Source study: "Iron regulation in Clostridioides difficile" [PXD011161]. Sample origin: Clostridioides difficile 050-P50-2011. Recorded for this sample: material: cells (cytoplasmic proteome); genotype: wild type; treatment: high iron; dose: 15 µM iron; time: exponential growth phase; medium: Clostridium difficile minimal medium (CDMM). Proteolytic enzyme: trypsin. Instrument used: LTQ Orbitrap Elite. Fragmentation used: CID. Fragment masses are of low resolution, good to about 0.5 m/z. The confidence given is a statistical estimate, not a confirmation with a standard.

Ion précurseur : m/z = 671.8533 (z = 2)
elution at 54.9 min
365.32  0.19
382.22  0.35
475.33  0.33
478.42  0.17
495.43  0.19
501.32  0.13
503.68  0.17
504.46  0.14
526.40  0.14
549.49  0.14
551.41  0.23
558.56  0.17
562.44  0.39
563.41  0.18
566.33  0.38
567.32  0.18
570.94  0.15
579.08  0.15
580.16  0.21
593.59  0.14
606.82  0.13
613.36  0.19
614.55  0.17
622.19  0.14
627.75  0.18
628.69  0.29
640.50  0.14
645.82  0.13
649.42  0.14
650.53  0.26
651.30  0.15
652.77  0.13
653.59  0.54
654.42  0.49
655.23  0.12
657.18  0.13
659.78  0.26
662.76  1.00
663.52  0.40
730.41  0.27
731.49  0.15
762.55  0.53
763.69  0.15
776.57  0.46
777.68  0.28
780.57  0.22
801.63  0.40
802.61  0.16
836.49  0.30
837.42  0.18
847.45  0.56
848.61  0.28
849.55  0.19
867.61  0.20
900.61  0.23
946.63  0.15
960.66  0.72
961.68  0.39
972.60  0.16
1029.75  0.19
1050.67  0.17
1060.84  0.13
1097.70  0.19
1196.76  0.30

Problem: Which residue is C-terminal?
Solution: K = lysine.

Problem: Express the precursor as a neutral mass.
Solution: (m/z − 1.00728) × 2 = 1341.692 Da.

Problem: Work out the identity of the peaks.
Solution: 593.59 = y5+; 730.41 = y6+ +H; 801.63 = y7+ +A; 900.61 = y8+ +V; 1029.75 = y9+ +E; 580.16 = y10++ +E; 628.69 = y11++ +P; 613.36 = b6+; 1097.70 = b10+; 1196.76 = b11+ +V; 662.76 = prec-H2O++; 731.49 = y6+ M+1; 802.61 = y7+ M+1

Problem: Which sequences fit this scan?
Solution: SPEEVAHSFLVK (0.99)

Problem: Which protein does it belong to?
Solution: ABC transporter glycine betaine/carnitine/choline permease (opuCC, A0AB74QB26), residues 500 to 511; it is shared, with other genes numbering 1.